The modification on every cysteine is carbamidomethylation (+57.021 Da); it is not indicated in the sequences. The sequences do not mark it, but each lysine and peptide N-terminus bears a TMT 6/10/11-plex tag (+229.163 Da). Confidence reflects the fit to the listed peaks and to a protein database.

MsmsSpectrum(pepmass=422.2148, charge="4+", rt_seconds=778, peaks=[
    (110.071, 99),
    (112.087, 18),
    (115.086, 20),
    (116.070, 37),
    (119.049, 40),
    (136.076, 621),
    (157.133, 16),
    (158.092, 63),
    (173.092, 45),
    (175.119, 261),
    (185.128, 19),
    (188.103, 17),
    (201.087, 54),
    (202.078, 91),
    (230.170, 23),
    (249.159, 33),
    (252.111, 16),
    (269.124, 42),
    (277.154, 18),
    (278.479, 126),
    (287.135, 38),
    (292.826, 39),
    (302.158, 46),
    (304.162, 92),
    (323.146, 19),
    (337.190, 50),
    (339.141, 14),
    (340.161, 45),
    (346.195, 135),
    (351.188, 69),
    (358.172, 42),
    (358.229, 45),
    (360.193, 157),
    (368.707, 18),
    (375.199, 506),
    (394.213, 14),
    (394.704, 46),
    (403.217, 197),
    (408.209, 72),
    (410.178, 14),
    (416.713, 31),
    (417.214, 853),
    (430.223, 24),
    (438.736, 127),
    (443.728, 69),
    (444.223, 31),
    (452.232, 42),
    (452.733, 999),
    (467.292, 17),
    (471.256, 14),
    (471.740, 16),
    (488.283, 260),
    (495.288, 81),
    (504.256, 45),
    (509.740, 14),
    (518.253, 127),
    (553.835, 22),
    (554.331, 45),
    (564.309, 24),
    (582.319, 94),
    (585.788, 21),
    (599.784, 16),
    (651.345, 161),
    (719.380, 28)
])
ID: QHSHNAMYLAER
Estimated probability: 99%
PTMs: only the fixed ones; Elemental formula: C69[13C]4H113N22[15N]O21S; Error: -0.3 ppm; Intensity explained: 82%; Bond coverage: 11 of 11; Observed mass: 1684.830 Da; Order not shown by the fragments: none
Marked peaks:
* 175.119 = y1
* 304.162 = y2
* 375.199 = y3
* 188.103 = y3++
* 488.283 = y4
* 651.345 = y5
* 358.229 = b1
* 495.288 = b2
* 582.319 = b3
* 719.380 = b4
* 360.193 = b4++
* 417.214 = b5++
* 278.479 = b5+++
* 452.733 = b6++
* 302.158 = b6+++
* 518.253 = b7++
* 599.784 = b8++
* 158.092 = y1-NH3
* 287.135 = y2-NH3
* 358.172 = y3-NH3
* 471.256 = y4-NH3
* 564.309 = b3-H2O
* 351.188 = b4-H2O++
* 408.209 = b5-H2O++
* 443.728 = b6-H2O++
* 444.223 = b6-NH3++
* 509.740 = b7-NH3++
* 467.292 = a2
* 157.133 = internal-LA-CO
* 173.092 = internal-AE-CO
* 185.128 = internal-LA
* 201.087 = internal-AE
* 249.159 = internal-YL-CO
* 252.111 = internal-HN
* 277.154 = internal-YL
* 323.146 = internal-HNA
* 339.141 = internal-SHN
* 410.178 = internal-SHNA
* 110.071 = imm H
* 112.087 = imm R-NH3
* 136.076 = imm Y
* 230.170 = tag ion

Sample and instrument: The sample comes from Chryseobacterium sp. P567. Sample details: strain: WX1; material: cells; time: 24 h; medium: doxycycline degradation medium. Digestion was done with trypsin. Spectra were recorded on Orbitrap Exploris 480 using HCD fragmentation.